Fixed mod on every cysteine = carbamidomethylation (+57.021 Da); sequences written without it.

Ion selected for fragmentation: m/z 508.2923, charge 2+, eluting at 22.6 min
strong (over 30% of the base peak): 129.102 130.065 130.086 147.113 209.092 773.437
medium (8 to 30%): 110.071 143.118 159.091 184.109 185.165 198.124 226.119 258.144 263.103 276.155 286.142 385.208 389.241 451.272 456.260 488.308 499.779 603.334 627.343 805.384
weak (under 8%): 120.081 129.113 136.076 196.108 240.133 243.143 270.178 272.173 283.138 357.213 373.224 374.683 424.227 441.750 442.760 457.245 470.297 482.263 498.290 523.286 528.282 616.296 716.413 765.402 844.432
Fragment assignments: y(1)-H2O+ = 129.102 | y(1)-NH3+ = 130.086 | y(1)+ = 147.113 | b(4)-H2O++ = 198.124 | b(2)-NH3+ = 226.119 | b(2)+ = 243.143 | y(2)-H2O+ = 258.144 | a(3)+ = 272.173 | y(2)+ = 276.155 | b(3)-NH3+ = 283.138 | GLD internal = 286.142 | GLDV internal = 385.208 | y(3)+ = 389.241 | y(8)-NH3++ = 442.760 | y(8)++ = 451.272 | y(4)-H2O+ = 470.297 | y(4)+ = 488.308 | p-NH3++ = 499.779 | b(5)+ = 528.282 | y(5)+ = 603.334 | b(6)+ = 627.343 | y(6)+ = 716.413 | y(7)+ = 773.437
Matches:
1. NKGLDVLEK - secure, 99%
Formula: C44H78N12O15; Precursor mass error: -0.9 ppm; Bonds covered: 8 of 8; Order not fixed by the main ion series: none

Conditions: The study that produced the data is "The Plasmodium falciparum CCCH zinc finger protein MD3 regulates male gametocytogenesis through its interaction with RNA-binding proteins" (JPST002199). The study asks how the CCCH zinc finger protein MD3 controls male gametocyte development in Plasmodium falciparum. Proximity labelling (BioID) of MD3 in gametocytes, followed by mass spectrometry of the biotinylated proteins, was used to map its interaction network. Experimental condition: organism: Plasmodium falciparum. Cleaved with trypsin. The data were collected using HCD fragmentation.